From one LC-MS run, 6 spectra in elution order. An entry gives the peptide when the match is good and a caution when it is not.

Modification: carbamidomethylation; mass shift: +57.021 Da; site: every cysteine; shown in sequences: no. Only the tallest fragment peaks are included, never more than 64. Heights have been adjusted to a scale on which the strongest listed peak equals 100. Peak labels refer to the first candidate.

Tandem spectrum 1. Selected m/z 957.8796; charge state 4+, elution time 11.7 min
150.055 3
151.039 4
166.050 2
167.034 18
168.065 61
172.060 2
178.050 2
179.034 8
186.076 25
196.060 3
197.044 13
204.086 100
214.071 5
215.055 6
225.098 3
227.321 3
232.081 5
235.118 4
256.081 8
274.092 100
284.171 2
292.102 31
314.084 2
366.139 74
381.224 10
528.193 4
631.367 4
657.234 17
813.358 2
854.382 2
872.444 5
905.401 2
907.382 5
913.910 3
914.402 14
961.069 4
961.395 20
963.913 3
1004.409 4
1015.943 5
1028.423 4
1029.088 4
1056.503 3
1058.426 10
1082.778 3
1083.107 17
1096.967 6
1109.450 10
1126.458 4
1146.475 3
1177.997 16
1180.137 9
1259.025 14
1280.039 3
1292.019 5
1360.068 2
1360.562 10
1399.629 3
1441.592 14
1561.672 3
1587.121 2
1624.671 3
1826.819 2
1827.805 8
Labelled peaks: no assignments
Interpretation: not identified

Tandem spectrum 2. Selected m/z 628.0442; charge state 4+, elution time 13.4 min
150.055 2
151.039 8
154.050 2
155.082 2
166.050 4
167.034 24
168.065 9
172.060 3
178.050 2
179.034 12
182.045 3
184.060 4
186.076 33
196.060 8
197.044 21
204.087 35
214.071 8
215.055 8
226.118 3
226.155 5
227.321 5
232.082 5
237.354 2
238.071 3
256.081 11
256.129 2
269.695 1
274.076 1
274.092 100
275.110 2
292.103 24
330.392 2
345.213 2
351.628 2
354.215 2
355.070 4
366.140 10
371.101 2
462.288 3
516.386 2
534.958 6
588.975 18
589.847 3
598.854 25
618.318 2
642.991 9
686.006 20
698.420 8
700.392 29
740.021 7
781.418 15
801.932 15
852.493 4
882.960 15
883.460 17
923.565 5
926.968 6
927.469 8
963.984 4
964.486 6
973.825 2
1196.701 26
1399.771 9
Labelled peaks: no assignments
Interpretation: no peptide assigned

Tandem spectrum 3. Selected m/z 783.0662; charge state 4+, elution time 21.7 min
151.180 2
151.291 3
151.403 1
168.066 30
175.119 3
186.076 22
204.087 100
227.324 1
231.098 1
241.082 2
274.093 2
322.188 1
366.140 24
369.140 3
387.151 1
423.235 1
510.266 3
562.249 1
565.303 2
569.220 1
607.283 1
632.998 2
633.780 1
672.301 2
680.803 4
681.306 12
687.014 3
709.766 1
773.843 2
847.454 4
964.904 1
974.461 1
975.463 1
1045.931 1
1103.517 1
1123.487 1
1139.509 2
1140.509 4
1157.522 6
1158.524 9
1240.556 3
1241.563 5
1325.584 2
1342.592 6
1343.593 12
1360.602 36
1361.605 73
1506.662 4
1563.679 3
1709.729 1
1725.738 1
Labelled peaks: 175.119 [y1 +R], 322.188 [y2 +F], 423.235 [y3 +T], 510.266 [y4 +S], 387.151 [b3 +EEQ], 607.283 [y5-NH3], 241.082 [b2-H2O], 369.140 [b3-H2O], 231.098 [a2], 168.066 [HexNAc-2H2O oxonium], 186.076 [HexNAc-H2O oxonium], 204.087 [HexNAc oxonium], 366.140 [HexHexNAc oxonium], 680.803 [Y1 2+], 1157.522 [Y0], 1360.602 [Y1], 1506.662 [Y1+Fuc], 1563.679 [Y2], 1709.729 [Y2+Fuc], 1725.738 [Y3]
Interpretation: EEQFN[Glycan:HexNAc5Hex5Fuc1]STFR, probability 90%
Cleavages seen: 5 of 8 | Order not fixed by the main ion series: E1-Q3, F4-N5

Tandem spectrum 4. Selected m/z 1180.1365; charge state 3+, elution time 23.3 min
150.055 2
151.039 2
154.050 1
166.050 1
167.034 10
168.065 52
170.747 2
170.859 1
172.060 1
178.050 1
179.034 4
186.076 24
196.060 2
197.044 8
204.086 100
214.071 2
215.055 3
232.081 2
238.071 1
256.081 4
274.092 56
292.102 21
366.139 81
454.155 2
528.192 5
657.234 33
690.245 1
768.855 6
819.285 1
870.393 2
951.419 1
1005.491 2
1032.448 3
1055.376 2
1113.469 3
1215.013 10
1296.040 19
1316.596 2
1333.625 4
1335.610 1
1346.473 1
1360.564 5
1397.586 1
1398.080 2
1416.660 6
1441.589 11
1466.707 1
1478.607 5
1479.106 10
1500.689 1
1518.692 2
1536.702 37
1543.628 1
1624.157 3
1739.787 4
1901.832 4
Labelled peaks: no assignments
Interpretation: no confident match

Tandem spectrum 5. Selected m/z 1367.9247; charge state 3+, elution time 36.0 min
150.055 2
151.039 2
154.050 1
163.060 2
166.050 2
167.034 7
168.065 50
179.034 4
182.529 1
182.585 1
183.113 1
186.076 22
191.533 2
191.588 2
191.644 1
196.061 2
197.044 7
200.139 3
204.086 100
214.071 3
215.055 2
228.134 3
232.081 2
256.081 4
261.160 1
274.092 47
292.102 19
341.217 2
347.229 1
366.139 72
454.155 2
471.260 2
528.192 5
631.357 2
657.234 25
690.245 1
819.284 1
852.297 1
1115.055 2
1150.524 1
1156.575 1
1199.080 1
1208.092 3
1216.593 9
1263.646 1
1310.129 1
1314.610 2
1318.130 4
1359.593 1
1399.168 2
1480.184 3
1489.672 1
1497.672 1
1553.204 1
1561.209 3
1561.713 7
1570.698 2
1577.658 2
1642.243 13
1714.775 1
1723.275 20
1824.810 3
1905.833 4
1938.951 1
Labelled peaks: 347.229 [y3 +TVK], 631.357 [y5 +HF], 1150.524 [y10], 228.134 [b2 +QV], 341.217 [b3 +L], 471.260 [b4-NH3], 200.139 [a2], 168.065 [HexNAc-2H2O oxonium], 186.076 [HexNAc-H2O oxonium], 204.086 [HexNAc oxonium], 274.092 [NeuAc-H2O oxonium], 292.102 [NeuAc oxonium], 366.139 [HexHexNAc oxonium], 528.192 [Hex2HexNAc oxonium], 657.234 [HexHexNAcNeuAc oxonium], 1115.055 [Y0 2+], 1216.593 [Y1 2+], 1318.130 [Y2 2+], 1399.168 [Y3 2+], 1480.184 [Y4 2+], 1561.209 [Y5 2+], 261.160 [internal-LF], 1561.713 [Y5 2+ iso1]
Interpretation: QVLFLDTVYGN[Glycan:HexNAc3Hex6NeuAc1]CSTHFTVK, probability 90%
Cleavages seen: 5 of 18 | Order not fixed by the main ion series: Q1-V2, F4-Y9, G10-T14, H15-F16, T17-K19

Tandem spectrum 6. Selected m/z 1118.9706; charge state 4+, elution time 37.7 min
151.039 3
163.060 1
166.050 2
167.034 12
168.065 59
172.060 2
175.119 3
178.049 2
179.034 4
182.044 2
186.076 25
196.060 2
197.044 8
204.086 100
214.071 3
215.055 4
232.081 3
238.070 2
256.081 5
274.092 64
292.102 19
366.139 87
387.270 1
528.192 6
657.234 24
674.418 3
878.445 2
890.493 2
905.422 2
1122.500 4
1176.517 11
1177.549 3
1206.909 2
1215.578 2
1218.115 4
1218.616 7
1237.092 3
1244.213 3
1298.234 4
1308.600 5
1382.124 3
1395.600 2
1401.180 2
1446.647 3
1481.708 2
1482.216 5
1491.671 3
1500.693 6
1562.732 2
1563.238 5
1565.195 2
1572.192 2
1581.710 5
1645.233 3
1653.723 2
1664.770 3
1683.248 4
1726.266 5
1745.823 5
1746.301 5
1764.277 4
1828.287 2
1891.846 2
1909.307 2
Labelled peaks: 175.119 [y1 +R], 905.422 [y7], 1215.578 [y9 +YF], 1446.647 [y12 +GSS], 1491.671 [b13-NH3], 168.065 [HexNAc-2H2O oxonium], 186.076 [HexNAc-H2O oxonium], 204.086 [HexNAc oxonium], 274.092 [NeuAc-H2O oxonium], 292.102 [NeuAc oxonium], 366.139 [HexHexNAc oxonium], 528.192 [Hex2HexNAc oxonium], 657.234 [HexHexNAcNeuAc oxonium], 1308.600 [Y1 2+], 1572.192 [Y4 2+]
Interpretation: FNTTYINIGSSYFPEHGYFR with an N-glycan of about 2060 Da, composition not settled, probability 90%

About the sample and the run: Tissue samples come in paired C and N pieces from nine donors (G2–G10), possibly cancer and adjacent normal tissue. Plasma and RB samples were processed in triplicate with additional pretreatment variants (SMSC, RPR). Sample details: material: plasma. Protease for the digest: trypsin. Peptides were fragmented with HCD.